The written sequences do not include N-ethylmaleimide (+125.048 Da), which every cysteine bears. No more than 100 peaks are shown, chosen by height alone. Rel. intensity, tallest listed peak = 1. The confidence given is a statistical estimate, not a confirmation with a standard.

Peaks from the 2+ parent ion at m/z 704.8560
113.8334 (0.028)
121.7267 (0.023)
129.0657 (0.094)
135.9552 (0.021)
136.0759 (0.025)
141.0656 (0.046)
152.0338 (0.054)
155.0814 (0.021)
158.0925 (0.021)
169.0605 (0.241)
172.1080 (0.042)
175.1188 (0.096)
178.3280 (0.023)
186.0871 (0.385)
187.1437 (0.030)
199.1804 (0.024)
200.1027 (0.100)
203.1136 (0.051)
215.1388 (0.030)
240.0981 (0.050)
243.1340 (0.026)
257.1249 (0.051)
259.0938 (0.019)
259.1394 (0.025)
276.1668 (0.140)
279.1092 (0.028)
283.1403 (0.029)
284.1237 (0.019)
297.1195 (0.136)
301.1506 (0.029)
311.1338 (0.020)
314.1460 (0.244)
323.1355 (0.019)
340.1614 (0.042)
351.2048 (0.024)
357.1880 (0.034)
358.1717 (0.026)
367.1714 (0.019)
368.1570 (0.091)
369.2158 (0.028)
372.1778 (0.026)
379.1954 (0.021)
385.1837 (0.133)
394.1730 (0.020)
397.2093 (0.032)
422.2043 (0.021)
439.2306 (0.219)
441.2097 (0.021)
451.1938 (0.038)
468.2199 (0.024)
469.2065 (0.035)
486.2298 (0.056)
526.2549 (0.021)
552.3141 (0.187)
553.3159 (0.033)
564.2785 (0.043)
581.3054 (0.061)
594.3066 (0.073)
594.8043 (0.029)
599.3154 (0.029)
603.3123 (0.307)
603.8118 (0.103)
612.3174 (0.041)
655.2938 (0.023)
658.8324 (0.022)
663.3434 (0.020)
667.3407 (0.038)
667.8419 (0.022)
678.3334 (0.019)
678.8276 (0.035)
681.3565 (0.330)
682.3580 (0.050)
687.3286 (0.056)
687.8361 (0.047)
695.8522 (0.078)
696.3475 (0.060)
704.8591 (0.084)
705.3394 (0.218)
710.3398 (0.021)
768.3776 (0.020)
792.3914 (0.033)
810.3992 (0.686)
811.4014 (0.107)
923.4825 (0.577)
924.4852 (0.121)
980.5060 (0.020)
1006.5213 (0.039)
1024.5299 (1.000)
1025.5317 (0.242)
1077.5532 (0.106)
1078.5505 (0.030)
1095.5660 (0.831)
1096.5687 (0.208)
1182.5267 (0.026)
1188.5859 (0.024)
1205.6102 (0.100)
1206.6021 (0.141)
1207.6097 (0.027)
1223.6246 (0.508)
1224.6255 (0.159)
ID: GQQATLEELYTR (0.99)
Modifications: none; Chemical formula: C60H97N17O22; Theoretical neutral mass: 1407.6994 Da; Error: -1.4 ppm; Explained intensity: 86%; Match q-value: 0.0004
Ions assigned:
136.0759 → imm(Y)
158.0925 → a2
169.0605 → b2-NH3
172.1080 → internal QA-CO
175.1188 → y1
186.0871 → b2
187.1437 → internal TL-CO
200.1027 → internal QA
215.1388 → internal TL
243.1340 → internal LE
257.1249 → internal QQ
259.0938 → internal EE
259.1394 → y2-NH3
276.1668 → y2
283.1403 → internal QAT-H2O
297.1195 → b3-NH3
301.1506 → internal QAT
314.1460 → b3
357.1880 → a4
367.1714 → b4-H2O
368.1570 → b4-NH3
372.1778 → internal LEE
385.1837 → b4
422.2043 → y3-NH3
439.2306 → y3
468.2199 → b5-H2O
469.2065 → b5-NH3
486.2298 → b5
552.3141 → y4
553.3159 → y4 iso1
581.3054 → b6-H2O
599.3154 → b6
603.3123 → y10-H2O++
603.8118 → y10-H2O++ iso1
612.3174 → y10++
663.3434 → y5-H2O
667.3407 → y11-H2O++
667.8419 → y11-H2O++ iso1
681.3565 → y5
682.3580 → y5 iso1
695.8522 → parent-H2O++
696.3475 → parent-H2O++ iso1
704.8591 → parent++
710.3398 → b7-H2O
792.3914 → y6-H2O
810.3992 → y6
811.4014 → y6 iso1
923.4825 → y7
924.4852 → y7 iso1
1006.5213 → y8-H2O
1024.5299 → y8
1025.5317 → y8 iso1
1077.5532 → y9-H2O
1078.5505 → y9-H2O iso1
1095.5660 → y9
1096.5687 → y9 iso1
1205.6102 → y10-H2O
1206.6021 → y10-NH3
1207.6097 → y10-NH3 iso1
1223.6246 → y10
1224.6255 → y10 iso1

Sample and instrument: The study's record names Yarrowia lipolytica and Rhodotorula toruloides. Proteins were digested with trypsin. MS2 fragmentation method: HCD.